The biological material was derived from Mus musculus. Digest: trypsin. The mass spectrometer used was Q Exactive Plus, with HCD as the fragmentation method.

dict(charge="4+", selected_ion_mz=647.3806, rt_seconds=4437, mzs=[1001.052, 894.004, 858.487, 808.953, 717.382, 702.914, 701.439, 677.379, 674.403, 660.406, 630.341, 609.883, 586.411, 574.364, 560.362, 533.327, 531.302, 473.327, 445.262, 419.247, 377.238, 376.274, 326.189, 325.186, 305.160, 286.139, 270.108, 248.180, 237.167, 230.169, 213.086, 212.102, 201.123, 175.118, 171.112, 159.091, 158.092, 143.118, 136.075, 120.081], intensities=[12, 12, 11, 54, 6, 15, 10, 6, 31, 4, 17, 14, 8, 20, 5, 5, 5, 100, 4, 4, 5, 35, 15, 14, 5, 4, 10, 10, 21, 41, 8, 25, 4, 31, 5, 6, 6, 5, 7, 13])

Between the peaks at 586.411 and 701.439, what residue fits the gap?
gap=115.028; residue=aspartate (D); residue mass=115.027

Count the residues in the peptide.
A total of 19 residues.

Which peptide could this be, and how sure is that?
- (tmt)-FGVSGIK(tmt)AEGPDVAVDLPK(tmt) (prob. 99%)

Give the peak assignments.
- 473.33: y2
- 808.95: b12^2
- 230.17: tag ion
- 376.27: y1
- 674.40: b9^2
- 237.17: y2^2
- 574.36: b7^2
- 702.91: b10^2
- 609.88: b8^2
- 120.08: imm F
- 1001.05: b16^2
- 894.00: b14^2
- 858.49: b13^2
- 270.11: int GPD
- 701.44: y4
- 586.41: y3
- 213.09: int PD
- 677.38: b5
- 143.12: int GI-CO
- 171.11: int GI
- 377.24: b1
- 533.33: b3
- 286.14: int DVA

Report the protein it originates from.
AHNAK nucleoprotein (Ahnak, E9Q616), residues 3210 to 3228.

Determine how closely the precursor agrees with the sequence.
The m/z should be 647.3832 in theory, so the error is -4.0 ppm.

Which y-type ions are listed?
y1, y2, y3 and y4.